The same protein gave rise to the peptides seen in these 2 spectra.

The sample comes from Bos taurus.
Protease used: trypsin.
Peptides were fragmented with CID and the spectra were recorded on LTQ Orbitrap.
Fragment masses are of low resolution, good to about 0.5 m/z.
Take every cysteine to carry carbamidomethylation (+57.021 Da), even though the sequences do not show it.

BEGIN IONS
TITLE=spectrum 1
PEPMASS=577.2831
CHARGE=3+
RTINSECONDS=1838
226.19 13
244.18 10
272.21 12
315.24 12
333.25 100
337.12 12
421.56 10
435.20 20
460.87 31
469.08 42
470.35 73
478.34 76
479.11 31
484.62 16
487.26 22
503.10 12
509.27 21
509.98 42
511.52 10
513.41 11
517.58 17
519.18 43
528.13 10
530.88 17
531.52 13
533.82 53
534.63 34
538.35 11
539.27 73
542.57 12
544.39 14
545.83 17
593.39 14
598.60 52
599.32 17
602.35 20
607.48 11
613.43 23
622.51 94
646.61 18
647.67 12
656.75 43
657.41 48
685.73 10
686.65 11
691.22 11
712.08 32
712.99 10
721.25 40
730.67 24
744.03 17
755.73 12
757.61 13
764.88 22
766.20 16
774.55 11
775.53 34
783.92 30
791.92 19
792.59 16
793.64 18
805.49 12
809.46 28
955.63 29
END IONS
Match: DSSKVEEPQKDQPDK 0.99
Fragment annotation:
244.18,y2-H2O+ or y4++
272.21,b3-H2O+
478.34,y8++
487.26,y4+
517.58,b5+
539.27,y14+++
602.35,y5+
607.48,y10++
622.51,b11++
646.61,b6+
656.75,y11++
686.65,b12++
721.25,y12++
730.67,y6+
764.88,y13++
775.53,b7+
792.59,b14++
955.63,y8+

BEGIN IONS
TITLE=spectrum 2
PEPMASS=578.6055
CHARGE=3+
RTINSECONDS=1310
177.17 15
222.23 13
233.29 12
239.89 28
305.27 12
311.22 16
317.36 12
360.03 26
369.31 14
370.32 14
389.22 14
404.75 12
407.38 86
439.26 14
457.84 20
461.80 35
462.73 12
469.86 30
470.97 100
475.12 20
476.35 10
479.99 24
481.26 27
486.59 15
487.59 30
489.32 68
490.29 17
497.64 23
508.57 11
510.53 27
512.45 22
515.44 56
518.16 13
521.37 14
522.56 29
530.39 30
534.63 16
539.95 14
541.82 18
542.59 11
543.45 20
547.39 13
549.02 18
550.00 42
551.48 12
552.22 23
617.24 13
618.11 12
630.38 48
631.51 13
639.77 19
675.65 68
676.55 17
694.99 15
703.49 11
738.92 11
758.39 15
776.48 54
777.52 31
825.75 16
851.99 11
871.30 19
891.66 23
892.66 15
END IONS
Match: EQAKEEKDTGEENAR 0.99
Fragment annotation:
311.22,b3-H2O+
439.26,b4-H2O+
470.97,b8-H2O++
479.99,b8++
489.32,y4+
490.29,y4+ isotope
510.53,y9++
530.39,b9++
550.00,b10-H2O++
675.65,y6+
676.55,y6+ isotope
703.49,y12++
738.92,y13++
776.48,y7+
777.52,y7+ isotope
891.66,y8+
892.66,y8+ isotope

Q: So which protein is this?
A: Microtubule-associated protein (MAP2, F1MEW3).